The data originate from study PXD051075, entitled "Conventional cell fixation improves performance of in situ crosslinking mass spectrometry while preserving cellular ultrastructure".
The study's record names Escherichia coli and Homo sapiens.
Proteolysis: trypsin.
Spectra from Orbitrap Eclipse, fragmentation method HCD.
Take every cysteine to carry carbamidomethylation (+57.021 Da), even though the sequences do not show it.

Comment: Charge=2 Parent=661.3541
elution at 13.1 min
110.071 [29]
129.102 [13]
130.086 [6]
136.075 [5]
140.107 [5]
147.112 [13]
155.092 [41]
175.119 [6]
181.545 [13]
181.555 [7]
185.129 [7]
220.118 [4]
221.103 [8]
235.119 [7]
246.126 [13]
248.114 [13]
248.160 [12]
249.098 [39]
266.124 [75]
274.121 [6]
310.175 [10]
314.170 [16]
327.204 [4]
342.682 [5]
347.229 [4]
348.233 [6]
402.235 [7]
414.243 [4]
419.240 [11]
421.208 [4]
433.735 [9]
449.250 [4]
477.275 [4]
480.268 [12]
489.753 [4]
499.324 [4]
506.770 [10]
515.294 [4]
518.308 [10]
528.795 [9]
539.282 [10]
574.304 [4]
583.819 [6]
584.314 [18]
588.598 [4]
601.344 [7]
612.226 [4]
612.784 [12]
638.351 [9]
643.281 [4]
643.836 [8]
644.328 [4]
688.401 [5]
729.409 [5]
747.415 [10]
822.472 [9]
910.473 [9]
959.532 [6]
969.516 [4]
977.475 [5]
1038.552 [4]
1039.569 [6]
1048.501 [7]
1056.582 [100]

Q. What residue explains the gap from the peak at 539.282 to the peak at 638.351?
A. That is a gap of 99.069, so it matches valine (V) (residue mass 99.068).

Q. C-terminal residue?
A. K, that is, lysine.

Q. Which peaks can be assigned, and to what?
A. 110.071 H immonium, 129.102 y1-H2O+, 130.086 y1-NH3+, 136.075 Y immonium, 147.112 y1+, 235.119 internal PH, 248.114 b2-H2O+, 249.098 b2-NH3+, 266.124 b2+, 310.175 y2+, 342.682 b5++, 419.240 internal PHK[Propionyl], 421.208 y3-NH3+, 433.735 b7-H2O++, 480.268 y7++, 506.770 b8++, 518.308 internal PHK[Propionyl]V, 528.795 y8++, 539.282 y4+, 583.819 y9-H2O++, 584.314 y9-NH3++, 638.351 y5+, 747.415 internal PHK[Propionyl]VTQ, 822.472 y6+, 959.532 y7+, 1056.582 y8+

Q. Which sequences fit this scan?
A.
1. HQPHK[Propionyl]VTQYK | 90%

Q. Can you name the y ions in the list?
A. y1, y2, y4, y5, y6, y7 and y8.

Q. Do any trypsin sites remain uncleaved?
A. None were missed.

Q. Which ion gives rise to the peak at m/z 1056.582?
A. m/z 1056.582: y8+, the last 8 residues (PHKVTQYK), charge 1+.

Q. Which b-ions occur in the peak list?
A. b2, b5 and b8.